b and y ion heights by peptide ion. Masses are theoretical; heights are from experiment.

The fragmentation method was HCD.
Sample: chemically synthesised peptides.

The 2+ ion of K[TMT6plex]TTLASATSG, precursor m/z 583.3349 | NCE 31
744.482 : 100 [b5]
902.551 : 71 [b7]
831.514 : 56 [b6]
673.445 : 53 [b4]
264.119 : 51 [y3]
372.744 : 45 [b5^2+]
502.303 : 38 [b8^2+]
416.260 : 37 [b6^2+]
163.071 : 32 [y2]
560.361 : 30 [b3]
451.779 : 22 [b7^2+]
459.313 : 15 [b2]
422.188 : 10 [y5]
1003.599 : 10 [b8]
335.156 : 7 [y4]

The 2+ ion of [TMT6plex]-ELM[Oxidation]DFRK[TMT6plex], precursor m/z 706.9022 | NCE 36
679.445 : 100 [y3]
376.276 : 35 [y1]
359.213 : 23 [b1]
734.359 : 23 [b4]
472.297 : 11 [b2]
527.799 : 7 [y6^2+]
794.472 : 6 [y4]
1037.529 : 3 [b6]
397.740 : 2 [y4^2+]
532.377 : 2 [y2]
619.332 : 2 [b3]
1054.592 : 2 [y6]
519.268 : 1 [b6^2+]

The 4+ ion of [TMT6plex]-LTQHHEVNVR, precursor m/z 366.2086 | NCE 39
175.119 : 100 [y1]
343.254 : 88 [b1]
388.230 : 88 [y3]
709.419 : 87 [b4]
572.361 : 83 [b3]
274.187 : 62 [y2]
444.302 : 42 [b2]
616.341 : 26 [y5]
487.299 : 24 [y4]
423.743 : 19 [b5^2+]
753.400 : 18 [y6]
488.264 : 17 [b6^2+]
377.204 : 13 [y6^2+]
355.213 : 10 [b4^2+]